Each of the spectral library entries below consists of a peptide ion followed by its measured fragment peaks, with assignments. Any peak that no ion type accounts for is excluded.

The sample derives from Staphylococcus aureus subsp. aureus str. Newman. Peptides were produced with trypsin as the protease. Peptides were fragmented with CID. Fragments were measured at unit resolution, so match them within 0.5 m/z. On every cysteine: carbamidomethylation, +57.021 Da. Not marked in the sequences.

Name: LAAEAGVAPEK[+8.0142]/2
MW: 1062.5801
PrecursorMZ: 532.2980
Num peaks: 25
157.12 3 a2
185.20 18 b2
256.25 10 b3
357.30 6 a4
367.36 6 b4-H2O
381.28 53 y3
385.24 20 b4
438.30 6 b5-H2O
452.35 65 y4
456.25 30 b5
475.86 4 y10 2+
513.24 11 b6
523.19 45 parent-H2O 2+
551.41 12 y5
584.43 8 a7
594.39 8 b7-H2O
608.43 96 y6
612.40 43 b7
665.52 6 b8-H2O
679.49 83 y7
683.47 43 b8
808.55 30 y8
879.59 100 y9
909.67 9 b10
950.57 10 y10
Assignment confidence: very high, 99%

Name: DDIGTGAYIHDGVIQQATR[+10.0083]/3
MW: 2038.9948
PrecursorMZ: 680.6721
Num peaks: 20
344.26 2 b3
357.22 3 y3
484.34 3 b5-H2O
485.32 3 y4
502.11 5 b5
598.12 22 y17-H2O 3+
613.43 7 y5
705.82 10 y12 2+ or b14-H2O 2+
726.47 7 y6
727.49 2 y6 13C
741.53 6 y13 2+
770.10 34 y14 2+
820.45 9 y15 2+
840.21 35 y16-H2O 2+
842.63 4 b16 2+
849.14 100 y16 2+
896.65 8 y17-H2O 2+
905.64 16 y17 2+
928.69 2 b18 2+
1314.75 3 b13
Assignment confidence: very high, 99%

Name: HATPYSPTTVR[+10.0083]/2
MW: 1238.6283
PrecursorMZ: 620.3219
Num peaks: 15
209.04 12 b2
310.16 7 b3
368.28 2 y3-NH3
507.33 3 y9-H2O 2+
516.35 4 y9 2+
583.41 3 y5
611.35 100 parent-H2O 2+
670.49 2 y6
833.60 3 y7
930.54 57 y8
931.55 4 y8 13C
1013.58 12 y9-H2O
1031.59 29 y9
1032.54 4 y9 13C
1102.62 4 y10
Assignment confidence: very high, 99%